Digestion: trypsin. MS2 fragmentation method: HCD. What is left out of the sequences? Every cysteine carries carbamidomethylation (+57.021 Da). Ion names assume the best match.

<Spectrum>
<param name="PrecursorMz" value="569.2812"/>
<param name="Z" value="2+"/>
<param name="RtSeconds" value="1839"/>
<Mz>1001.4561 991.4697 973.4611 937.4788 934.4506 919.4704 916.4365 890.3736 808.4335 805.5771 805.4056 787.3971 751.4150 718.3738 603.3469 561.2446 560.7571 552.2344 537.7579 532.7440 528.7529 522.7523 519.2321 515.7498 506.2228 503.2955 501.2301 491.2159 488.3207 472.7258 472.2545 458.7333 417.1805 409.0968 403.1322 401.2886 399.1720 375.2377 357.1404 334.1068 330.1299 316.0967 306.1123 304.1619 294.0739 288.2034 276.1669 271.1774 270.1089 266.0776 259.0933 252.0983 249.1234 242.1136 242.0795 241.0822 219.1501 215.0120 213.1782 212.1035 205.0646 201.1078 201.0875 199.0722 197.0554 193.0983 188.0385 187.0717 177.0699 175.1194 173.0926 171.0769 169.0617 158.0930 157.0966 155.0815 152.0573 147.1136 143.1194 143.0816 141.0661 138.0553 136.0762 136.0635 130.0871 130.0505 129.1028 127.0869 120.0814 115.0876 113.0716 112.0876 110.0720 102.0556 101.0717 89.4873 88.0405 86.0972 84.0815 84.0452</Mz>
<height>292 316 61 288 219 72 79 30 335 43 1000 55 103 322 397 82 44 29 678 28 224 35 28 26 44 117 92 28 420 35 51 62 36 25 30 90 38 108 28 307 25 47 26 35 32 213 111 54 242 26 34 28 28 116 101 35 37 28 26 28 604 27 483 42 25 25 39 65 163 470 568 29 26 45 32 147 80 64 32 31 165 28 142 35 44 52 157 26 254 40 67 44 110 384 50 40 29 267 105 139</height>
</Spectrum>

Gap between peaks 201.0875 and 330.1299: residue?
The gap comes to 129.0424. The residue that fits is glutamate (E), residue mass 129.0426.

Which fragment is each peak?
173.0926 is a2, 201.0875 is b2, 175.1194 is y1, 102.0556 is immonium E, 808.4335 is y7, 937.4788 is y8, 120.0814 is immonium F, 84.0452 is immonium E-H2O, 503.2955 is y4, 276.1669 is y2, 375.2377 is y3, 751.4150 is y6, 919.4704 is y8-H2O, 101.0717 is immonium Q, 158.0930 is y1-NH3, 112.0876 is immonium R-NH3, 330.1299 is b3

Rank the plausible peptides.
AEEGFTQVTR - 0.99
Likely co-fragmented peptide: M(ox)GESDDSILR [z=2] - 205.0646 is b2, 288.2034 is y2, 334.1068 is b3, 401.2886 is y3, 488.3207 is y4, 603.3469 is y5, 718.3738 is y6, 805.4056 is y7, 934.4506 is y8, 991.4697 is y9